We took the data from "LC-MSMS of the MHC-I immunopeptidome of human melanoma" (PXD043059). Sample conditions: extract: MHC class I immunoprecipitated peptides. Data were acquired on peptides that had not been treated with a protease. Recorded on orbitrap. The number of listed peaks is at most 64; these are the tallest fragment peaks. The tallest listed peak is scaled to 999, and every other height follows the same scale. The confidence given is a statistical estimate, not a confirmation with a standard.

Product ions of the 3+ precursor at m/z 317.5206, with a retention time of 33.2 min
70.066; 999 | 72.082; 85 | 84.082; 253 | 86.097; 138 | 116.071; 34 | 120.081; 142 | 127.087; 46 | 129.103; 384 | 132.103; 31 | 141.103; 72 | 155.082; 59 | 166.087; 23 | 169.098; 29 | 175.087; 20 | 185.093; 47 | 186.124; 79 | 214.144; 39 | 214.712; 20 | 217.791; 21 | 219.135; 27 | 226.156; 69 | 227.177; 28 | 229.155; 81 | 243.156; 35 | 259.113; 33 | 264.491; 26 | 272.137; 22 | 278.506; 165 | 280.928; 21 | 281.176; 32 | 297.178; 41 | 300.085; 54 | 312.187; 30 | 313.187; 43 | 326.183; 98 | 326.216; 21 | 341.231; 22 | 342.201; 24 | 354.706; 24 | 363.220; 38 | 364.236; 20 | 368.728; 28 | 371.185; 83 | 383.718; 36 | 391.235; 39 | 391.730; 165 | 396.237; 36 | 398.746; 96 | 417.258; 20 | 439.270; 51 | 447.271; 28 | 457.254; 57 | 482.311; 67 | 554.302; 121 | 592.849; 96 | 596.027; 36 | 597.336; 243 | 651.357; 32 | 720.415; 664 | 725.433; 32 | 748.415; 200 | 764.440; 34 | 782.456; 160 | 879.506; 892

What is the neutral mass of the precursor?
949.540 Da = 3 × (m/z − 1.00728).

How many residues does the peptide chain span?
11 residues in total.

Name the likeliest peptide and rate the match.
APGKTGPVGPA-[Amidated] - 0.98

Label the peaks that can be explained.
| m/z | ion |
|---|---|
| 70.066 | imm(P) |
| 72.082 | imm(V) |
| 84.082 | imm(K-NH3) |
| 127.087 | PG-CO internal |
| 141.103 | a2 |
| 155.082 | PG internal |
| 169.098 | b2 |
| 186.124 | y2 |
| 354.706 | b8^2+ |
| 363.220 | y8^2+ |
| 391.730 | y9^2+ |
| 439.270 | y5 |
| 597.336 | y7 |
| 725.433 | y8 |
| 764.440 | y9-H2O |
| 782.456 | y9 |
| 879.506 | y10 |

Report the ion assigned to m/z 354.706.
m/z 354.706 = b8^2+; the first 8 residues (APGKTGPV), charge 2+.

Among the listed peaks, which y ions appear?
y2, y5, y7, y8, y9 and y10.

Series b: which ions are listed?
b2 and b8.